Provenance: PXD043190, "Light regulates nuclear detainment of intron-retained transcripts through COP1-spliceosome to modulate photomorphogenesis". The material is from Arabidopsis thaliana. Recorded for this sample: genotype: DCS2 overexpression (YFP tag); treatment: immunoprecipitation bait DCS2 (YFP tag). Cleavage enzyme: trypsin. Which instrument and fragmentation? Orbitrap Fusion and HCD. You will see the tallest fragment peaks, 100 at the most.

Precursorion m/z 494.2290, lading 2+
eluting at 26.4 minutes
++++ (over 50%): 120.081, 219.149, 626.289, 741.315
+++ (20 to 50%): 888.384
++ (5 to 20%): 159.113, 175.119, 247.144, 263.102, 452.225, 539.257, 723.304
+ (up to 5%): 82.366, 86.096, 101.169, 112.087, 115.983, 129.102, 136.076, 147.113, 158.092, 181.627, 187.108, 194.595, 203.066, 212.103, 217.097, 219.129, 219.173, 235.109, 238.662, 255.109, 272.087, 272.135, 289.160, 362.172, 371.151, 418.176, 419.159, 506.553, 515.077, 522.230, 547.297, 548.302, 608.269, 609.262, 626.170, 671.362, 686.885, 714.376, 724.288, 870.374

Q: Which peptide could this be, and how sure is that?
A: VFDSSYNR
How sure: 99%
Could also be: none found

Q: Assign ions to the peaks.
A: 112.087 -> Imm-R-NH3, 120.081 -> Imm-F, 136.076 -> Imm-Y, 158.092 -> y1-NH3, 175.119 -> y1, 203.066 -> DS internal, 219.149 -> a2, 235.109 -> FD-CO internal, 247.144 -> b2, 263.102 -> FD internal, 272.135 -> y2-NH3, 289.160 -> y2, 362.172 -> b3, 452.225 -> y3, 522.230 -> y4-NH3, 539.257 -> y4, 609.262 -> y5-NH3, 626.289 -> y5, 723.304 -> y6-H2O, 724.288 -> y6-NH3, 741.315 -> y6, 870.374 -> y7-H2O, 888.384 -> y7

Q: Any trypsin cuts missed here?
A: No.

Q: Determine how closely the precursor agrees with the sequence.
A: Error -2.3 ppm vs. calculated m/z 494.2302.

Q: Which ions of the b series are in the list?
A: b2 and b3.

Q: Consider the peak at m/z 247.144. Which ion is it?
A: At m/z 247.144 the ion is b2, which denotes the first 2 residues (VF), charge 1+.